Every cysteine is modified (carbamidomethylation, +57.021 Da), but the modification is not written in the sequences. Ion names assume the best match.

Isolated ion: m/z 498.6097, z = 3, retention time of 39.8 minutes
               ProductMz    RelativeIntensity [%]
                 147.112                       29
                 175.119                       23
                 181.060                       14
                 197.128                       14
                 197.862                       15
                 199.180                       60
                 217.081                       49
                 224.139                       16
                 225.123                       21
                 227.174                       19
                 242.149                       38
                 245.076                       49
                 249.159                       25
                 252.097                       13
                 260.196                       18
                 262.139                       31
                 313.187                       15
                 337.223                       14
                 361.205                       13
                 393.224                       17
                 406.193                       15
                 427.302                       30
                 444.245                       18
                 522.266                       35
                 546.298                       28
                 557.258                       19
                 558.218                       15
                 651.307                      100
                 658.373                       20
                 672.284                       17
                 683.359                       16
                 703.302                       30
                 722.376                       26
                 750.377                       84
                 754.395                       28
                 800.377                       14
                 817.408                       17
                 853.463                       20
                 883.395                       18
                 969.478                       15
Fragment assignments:
m/z 147.112: y1
m/z 969.478: y9
m/z 227.174: b2
m/z 199.180: a2
Putative IDs:
  LLLANPHTMSPATK - 60%
Precursor neutral mass: 1492.807 Da
Looks chimeric with: DEVEEAFR/2 at m/z 497.73, with y1 175.119, b2 245.076, y3 393.224, y4 522.266, y5 651.307, y6 750.377

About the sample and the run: Sample: Schistosoma mansoni. Reanalysis of shotgun proteomics data from dissected esophageal fragments of adult Schistosoma mansoni worms, aimed at characterising esophageal gland proteins (such as MEG proteins) as potential vaccine antigens. The original design compared esophageal fragments with the posterior male body as a reference proteome. Experimental condition: material: esophageal fragment of adult worm; time: adult, 45 days after mouse infection. Proteins were proteolysed with trypsin. The mass spectrometer was Q Exactive HF.